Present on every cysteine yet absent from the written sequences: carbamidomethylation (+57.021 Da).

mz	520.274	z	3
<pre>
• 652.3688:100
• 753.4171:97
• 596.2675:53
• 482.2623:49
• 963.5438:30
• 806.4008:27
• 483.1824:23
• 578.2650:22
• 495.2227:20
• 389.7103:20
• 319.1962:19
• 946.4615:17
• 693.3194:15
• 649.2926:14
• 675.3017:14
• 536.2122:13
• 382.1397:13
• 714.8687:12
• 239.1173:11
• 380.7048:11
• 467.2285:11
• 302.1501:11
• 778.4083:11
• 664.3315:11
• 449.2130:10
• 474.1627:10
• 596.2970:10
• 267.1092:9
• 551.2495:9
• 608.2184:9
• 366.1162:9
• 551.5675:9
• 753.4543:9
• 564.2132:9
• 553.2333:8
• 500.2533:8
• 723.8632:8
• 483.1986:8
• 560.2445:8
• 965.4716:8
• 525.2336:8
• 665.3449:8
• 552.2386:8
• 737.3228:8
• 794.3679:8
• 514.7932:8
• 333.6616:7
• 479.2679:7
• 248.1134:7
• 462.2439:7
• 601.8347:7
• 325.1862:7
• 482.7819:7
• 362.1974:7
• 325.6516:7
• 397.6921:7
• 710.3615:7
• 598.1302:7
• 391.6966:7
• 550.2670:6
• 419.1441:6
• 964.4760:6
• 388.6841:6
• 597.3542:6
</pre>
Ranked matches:
1. LDEHTPLTGLYTAK [confident]
Intensity explained: 57%; Observed mass: 1557.800 Da
Assignments: b4++ at 248.11; internal EH at 267.11; y3 at 319.20; a4 at 467.23; y4 at 482.26; internal DEHT at 483.18; b4 at 495.22; b5-H2O at 578.27; b5 at 596.27; y6 at 652.37; b6-H2O at 675.30; b6 at 693.32; y7 at 753.42; a7 at 778.41; b7 at 806.40; b9-H2O at 946.46; y9 at 963.54; b9 at 964.48

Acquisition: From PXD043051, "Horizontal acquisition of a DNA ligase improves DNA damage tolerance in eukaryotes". In terms of species, the sample is from Adineta vaga. Enzyme used for proteolysis: trypsin. Tandem mass spectra were obtained on timsTOF Pro.